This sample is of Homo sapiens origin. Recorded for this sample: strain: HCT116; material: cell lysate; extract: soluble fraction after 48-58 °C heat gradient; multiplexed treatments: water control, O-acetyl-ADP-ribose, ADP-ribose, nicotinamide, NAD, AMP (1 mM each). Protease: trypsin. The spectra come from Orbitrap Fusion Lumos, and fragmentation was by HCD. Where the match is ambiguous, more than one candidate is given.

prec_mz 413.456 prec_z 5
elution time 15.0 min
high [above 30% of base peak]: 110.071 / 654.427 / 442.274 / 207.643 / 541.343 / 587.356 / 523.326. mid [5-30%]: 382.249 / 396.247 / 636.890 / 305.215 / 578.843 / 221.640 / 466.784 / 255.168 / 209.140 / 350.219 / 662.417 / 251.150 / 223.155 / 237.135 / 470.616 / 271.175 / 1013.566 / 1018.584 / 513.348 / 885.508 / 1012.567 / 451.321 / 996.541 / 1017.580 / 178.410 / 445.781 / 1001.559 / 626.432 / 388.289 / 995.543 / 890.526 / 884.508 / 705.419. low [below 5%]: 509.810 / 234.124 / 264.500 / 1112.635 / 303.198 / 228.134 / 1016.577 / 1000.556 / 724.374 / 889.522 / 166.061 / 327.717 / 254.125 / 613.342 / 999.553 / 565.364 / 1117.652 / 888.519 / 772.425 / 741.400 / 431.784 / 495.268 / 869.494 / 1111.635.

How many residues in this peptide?
12 residues.

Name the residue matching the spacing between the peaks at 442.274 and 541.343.
The observed gap, 99.069, agrees with the residue mass of valine (V), 99.068.

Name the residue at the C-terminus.
K (lysine).

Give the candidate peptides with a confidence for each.
- [TMTpro]-HVLHVQLNRPNK[TMTpro] (high)

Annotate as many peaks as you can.
  110.071 immonium H
  209.140 internal-HV-CO
  221.640 b1^2
  223.155 internal-LH-CO
  228.134 internal-VQ
  237.135 internal-HV
  251.150 internal-LH
  264.500 b4^3
  271.175 b2^2
  305.215 intact tag
  327.717 b3^2
  350.219 internal-VLH
  396.247 b4^2
  442.274 b1
  445.781 b5^2
  451.321 y1
  466.784 y5^2
  470.616 y9^3
  509.810 b6^2
  513.348 a2
  523.326 y6^2
  541.343 b2
  565.364 y2
  578.843 y7-NH3^2
  587.356 y7^2
  626.432 a3
  636.890 y8^2
  654.427 b3
  662.417 y3
  705.419 y9^2

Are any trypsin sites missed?
Count: 0.

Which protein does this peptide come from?
Delta(3,5)-Delta(2,4)-dienoyl-CoA isomerase, mitochondrial (ECH1, Q13011), residues 66 to 77.

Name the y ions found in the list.
y1, y2, y3, y5, y6, y7, y8 and y9.